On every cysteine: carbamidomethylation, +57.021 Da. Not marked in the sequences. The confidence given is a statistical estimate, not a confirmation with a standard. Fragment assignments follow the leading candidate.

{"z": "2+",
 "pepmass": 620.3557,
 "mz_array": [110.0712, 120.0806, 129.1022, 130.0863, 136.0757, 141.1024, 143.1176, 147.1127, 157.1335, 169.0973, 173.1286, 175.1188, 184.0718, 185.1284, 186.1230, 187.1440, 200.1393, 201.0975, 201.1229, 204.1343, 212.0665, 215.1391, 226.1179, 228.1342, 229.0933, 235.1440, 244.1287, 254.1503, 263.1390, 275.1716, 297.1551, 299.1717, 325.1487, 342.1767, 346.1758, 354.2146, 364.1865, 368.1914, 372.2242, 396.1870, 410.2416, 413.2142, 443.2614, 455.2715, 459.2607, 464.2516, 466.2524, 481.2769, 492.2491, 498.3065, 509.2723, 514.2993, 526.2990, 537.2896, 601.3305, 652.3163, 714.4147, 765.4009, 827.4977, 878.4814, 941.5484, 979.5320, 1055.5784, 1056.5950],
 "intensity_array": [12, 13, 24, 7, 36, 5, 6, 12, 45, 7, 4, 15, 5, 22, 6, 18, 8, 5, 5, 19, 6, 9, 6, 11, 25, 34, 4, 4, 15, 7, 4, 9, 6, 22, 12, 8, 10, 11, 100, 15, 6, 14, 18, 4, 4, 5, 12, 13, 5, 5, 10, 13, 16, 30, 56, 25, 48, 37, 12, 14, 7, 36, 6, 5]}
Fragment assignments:
y1 147.1127
y2 204.1343
y3 275.1716
y4 372.2242
y5 443.2614
y6 514.2993
y7 601.3305
y8 714.4147
y9 827.4977
y10 941.5484
y11 1055.5784
b2 185.1284
b3 299.1717
b4 413.2142
b5 526.2990
y1-H2O 129.1022
y1-NH3 130.0863
y2-H2O 186.1230
y4-H2O 354.2146
b4-NH3 396.1870
b5-NH3 509.2723
a2 157.1335
a5 498.3065
int AP-CO 141.1024
int AP 169.0973
int IS-CO 173.1286
int LN-CO 200.1393
int NN-CO 201.0975
int IS 201.1229
int PAG 226.1179
int LN 228.1342
int NN 229.0933
int APAG 297.1551
int LNN 342.1767
Top hit: ALNNLISAAPAGK (confidence 99%)
Cleavages seen: 11 of 12
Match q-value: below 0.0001
Protein match: Isoform Delta of Stromal cell-derived factor 1 (CXCL12, P48061-4)
Order taken from the database: A1-L2

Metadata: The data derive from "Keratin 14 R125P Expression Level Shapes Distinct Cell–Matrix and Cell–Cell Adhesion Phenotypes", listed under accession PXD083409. Organism of origin: Homo sapiens. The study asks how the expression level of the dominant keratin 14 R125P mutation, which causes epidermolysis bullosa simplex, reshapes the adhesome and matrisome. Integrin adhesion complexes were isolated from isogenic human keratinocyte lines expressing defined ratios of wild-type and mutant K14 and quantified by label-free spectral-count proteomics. Sample details: material: integrin adhesion complexes from keratinocytes; time: 72 h culture; extract: DTBP-crosslinked integrin adhesion complex isolation, in-gel trypsin digestion. For digestion, trypsin was used. The experiment used Q Exactive HF as its mass spectrometer.